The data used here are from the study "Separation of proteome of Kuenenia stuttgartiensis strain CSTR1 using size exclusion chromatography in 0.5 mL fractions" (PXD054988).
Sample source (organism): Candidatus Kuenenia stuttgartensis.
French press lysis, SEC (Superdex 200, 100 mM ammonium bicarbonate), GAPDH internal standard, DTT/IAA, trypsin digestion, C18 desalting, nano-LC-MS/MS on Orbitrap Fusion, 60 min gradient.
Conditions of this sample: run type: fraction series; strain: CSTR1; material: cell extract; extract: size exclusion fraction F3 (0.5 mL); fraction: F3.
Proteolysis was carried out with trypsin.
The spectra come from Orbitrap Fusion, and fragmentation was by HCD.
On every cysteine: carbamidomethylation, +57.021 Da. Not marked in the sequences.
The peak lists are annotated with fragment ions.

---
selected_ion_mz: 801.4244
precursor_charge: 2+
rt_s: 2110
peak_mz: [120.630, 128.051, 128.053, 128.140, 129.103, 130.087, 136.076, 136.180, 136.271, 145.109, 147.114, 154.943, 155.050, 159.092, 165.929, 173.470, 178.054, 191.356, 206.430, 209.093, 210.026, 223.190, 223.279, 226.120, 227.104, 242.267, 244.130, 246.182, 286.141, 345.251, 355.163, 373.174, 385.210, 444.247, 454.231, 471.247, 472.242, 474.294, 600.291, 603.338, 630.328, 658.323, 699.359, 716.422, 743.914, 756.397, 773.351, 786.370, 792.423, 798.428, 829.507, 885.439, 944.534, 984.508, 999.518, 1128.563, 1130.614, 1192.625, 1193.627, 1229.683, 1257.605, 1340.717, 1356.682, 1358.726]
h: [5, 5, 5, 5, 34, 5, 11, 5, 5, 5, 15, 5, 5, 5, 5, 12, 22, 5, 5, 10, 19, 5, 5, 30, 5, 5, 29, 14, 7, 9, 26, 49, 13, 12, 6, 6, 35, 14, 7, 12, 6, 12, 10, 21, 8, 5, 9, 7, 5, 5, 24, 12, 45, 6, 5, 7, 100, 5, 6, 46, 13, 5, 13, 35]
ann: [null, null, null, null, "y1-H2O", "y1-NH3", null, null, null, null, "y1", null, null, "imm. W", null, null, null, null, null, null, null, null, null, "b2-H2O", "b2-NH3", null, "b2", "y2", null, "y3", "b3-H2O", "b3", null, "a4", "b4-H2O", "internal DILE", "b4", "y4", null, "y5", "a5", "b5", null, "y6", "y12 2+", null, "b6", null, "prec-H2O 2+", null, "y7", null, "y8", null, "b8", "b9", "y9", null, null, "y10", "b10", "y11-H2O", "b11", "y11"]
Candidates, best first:
1. DKEVWDILEEVVK - confident, 99%
Elemental formula: C73H116N16O24
Error: -0.4 ppm
Order not fixed by the main ion series: none